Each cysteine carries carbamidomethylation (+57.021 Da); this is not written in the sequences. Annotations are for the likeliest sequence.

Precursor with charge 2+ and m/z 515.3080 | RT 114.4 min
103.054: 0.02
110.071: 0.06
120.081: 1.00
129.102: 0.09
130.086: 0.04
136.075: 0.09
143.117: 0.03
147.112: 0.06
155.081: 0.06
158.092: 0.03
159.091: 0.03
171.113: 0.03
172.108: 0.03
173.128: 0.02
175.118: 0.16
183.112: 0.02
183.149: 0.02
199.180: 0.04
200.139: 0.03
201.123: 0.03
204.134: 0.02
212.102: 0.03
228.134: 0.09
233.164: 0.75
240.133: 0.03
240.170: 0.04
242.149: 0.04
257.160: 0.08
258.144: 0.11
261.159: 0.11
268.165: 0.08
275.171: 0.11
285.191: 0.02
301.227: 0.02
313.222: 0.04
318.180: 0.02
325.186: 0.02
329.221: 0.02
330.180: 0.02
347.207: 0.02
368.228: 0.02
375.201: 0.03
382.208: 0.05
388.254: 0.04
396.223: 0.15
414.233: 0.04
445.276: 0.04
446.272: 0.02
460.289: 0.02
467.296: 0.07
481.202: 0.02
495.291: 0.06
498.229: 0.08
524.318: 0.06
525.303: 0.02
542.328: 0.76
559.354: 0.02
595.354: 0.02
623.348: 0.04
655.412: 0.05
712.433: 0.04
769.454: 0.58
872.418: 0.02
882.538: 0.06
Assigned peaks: 147.11 -> y1 +K, 275.17 -> y2 +Q, 388.25 -> y3 +I, 445.28 -> y4 +G, 542.33 -> y5 +P, 655.41 -> y6 +L, 712.43 -> y7 +G, 769.45 -> y8 +G, 882.54 -> y9 +L, 261.16 -> b2 +FL, 318.18 -> b3 +G, 375.20 -> b4 +G, 129.10 -> y1-H2O, 130.09 -> y1-NH3, 257.16 -> y2-H2O, 258.14 -> y2-NH3, 525.30 -> y5-NH3, 233.16 -> a2, 347.21 -> a4, 143.12 -> internal-LG-CO, 155.08 -> internal-PG, 171.11 -> internal-LG, 228.13 -> internal-LGG, 242.15 -> internal-IQ, 268.17 -> internal-GLP, 325.19 -> internal-GGLP, 396.22 -> internal-PGIQ, 120.08 -> immonium F
Sequence: FLGGLPGIQK - 0.99
PTMs: none
Elemental formula: C49H80N12O12
Calculated mass: 1028.6019 Da
Mass error: -0.4 ppm
Share of listed intensity explained: 77%
Precursor neutral mass: 1028.601 Da
Order not fixed by the main ion series: none

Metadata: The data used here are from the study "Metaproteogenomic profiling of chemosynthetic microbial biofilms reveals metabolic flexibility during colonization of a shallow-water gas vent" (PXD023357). Metaproteogenomic study of filamentous chemosynthetic microbial biofilms at a shallow-water CO2/H2S gas vent, comparing a young biofilm (grown 4 days on glass slides) with an established filament community on rocks. One sample of each stage was analysed by label-free metaproteomics, with metagenomes used for protein identification. Sample details: organism: microbial mat metagenome (Epsilon- and Gammaproteobacteria); material: filamentous microbial biofilm; setting: shallow-water marine gas vent, about 3 m depth; extract: total protein, Laemmli buffer and urea, in-gel trypsin digest; method: label-free nanoLC-MS/MS, C18, Q Exactive HF, data-dependent acquisition. Protein cleavage by trypsin.